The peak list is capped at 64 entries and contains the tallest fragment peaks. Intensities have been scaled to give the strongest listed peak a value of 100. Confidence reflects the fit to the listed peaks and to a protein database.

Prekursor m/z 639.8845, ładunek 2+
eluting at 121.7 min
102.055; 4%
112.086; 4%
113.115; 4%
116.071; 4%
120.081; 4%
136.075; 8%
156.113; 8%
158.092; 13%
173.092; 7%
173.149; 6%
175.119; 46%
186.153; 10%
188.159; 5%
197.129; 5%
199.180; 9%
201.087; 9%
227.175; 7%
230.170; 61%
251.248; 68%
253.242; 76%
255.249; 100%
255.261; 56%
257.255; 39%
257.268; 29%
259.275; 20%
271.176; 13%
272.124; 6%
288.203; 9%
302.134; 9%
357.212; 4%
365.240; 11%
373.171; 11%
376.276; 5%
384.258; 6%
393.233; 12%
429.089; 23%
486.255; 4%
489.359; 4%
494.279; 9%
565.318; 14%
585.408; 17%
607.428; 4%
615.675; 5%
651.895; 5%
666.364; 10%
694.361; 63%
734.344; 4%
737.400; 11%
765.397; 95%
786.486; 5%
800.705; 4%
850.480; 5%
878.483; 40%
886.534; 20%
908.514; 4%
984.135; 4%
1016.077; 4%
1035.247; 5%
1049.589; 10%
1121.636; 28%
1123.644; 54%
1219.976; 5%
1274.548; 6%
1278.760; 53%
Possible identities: {"[TMT6plex]-YTAEALLLR": "near certain, 99%"}
PTMs: a TMT 6/10/11-plex tag on the N-terminus
Formula: C56[13C]4H100N13[15N]O16
Calculated mass: 1277.7546 Da
Matched intensity: 45%
Cleavages seen: 8 of 8
Precursor neutral mass: 1277.754 Da
Explained peaks:
765.397,b5
694.361,b4
230.170,tag ion
1278.760,prec
175.119,y1
878.483,b6
886.534,y8
585.408,y5
565.318,b3
158.092,y1-NH3
271.176,y2-NH3
393.233,b1
365.240,a1
737.400,a5
373.171,int. TAEA
666.364,a4
288.203,y2
302.134,int. TAE
494.279,b2
136.075,immonium Y
384.258,y3-NH3
272.124,int. AEA
112.086,immonium R-NH3
102.055,immonium E

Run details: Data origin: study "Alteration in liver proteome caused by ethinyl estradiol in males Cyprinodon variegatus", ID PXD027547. The sample was taken from Cyprinodon variegatus. Conditions of this sample: run type: fraction series; material: liver; sex: male; TMT mix: 5 ethinyl estradiol 100 ng/L pools and 5 solvent control (DMSO) pools; time: 7 days exposure. Digestion enzyme: trypsin. The instrument in this experiment was LTQ Orbitrap Elite.